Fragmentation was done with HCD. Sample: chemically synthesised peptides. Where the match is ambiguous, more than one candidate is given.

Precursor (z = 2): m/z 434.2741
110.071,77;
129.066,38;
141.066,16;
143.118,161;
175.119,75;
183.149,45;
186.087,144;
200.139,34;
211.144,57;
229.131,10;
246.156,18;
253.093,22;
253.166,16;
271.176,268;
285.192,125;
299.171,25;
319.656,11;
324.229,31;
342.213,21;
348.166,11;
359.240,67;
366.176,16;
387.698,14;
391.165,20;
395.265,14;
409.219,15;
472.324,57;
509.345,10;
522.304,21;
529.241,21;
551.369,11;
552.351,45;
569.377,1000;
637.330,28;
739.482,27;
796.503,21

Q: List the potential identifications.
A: AGGIPLLAR [0.99]

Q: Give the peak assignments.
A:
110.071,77 none;
129.066,38 b2;
141.066,16 none;
143.118,161 none;
175.119,75 y1;
183.149,45 internal IP-CO;
186.087,144 b3;
200.139,34 none;
211.144,57 internal IP;
229.131,10 y2-NH3;
246.156,18 y2;
253.093,22 none;
253.166,16 none;
271.176,268 a4;
285.192,125 y5++;
299.171,25 b4;
319.656,11 none;
324.229,31 internal IPL;
342.213,21 y3-NH3;
348.166,11 none;
359.240,67 y3;
366.176,16 none;
387.698,14 none;
391.165,20 none;
395.265,14 internal PLLA;
409.219,15 none;
472.324,57 y4;
509.345,10 none;
522.304,21 none;
529.241,21 none;
551.369,11 none;
552.351,45 y5-NH3;
569.377,1000 y5;
637.330,28 none;
739.482,27 y7;
796.503,21 y8

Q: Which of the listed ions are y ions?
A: y1, y2, y3, y4, y5, y7 and y8.

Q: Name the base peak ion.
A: Peak m/z 569.377 -> y5: the last 5 residues (PLLAR), charge 1+.

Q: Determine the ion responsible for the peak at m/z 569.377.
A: It is y5 at m/z 569.377: the last 5 residues (PLLAR), charge 1+.

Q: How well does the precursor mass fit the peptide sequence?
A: theoretical_mz=434.2742; error=-0.2 ppm.